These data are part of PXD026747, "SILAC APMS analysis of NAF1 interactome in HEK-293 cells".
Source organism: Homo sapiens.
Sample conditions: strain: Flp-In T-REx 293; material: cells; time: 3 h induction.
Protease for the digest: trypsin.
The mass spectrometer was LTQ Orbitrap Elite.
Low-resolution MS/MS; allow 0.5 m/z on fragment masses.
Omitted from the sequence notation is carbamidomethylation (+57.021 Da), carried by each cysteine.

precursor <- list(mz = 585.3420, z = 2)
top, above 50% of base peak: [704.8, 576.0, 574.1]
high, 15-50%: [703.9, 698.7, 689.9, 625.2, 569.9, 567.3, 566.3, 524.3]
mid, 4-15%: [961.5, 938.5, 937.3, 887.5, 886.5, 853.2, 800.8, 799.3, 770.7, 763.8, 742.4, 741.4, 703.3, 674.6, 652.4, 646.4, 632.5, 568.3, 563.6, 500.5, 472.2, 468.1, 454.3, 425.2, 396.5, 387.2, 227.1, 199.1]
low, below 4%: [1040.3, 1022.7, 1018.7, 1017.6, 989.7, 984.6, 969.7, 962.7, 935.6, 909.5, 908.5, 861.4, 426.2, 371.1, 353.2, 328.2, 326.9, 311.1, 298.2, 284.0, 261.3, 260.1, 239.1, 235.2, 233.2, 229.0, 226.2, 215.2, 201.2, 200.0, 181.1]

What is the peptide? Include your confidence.
LGISFQPVFR[+6.0201]
Reliability: 0.99

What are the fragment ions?
328.2 [y2], 353.2 [b4-18], 371.1 [b4], 500.5 [y8^2], 524.3 [y4], 576.0 [prec-18^2], 646.4 [b6], 652.4 [y5], 799.3 [y6], 886.5 [y7], 887.5 [y7+i], 961.5 [a9]

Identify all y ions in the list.
y2, y4, y5, y6, y7 and y8.

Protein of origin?
Kinetochore-associated protein 1 (KNTC1, P50748), residues 1414 to 1423.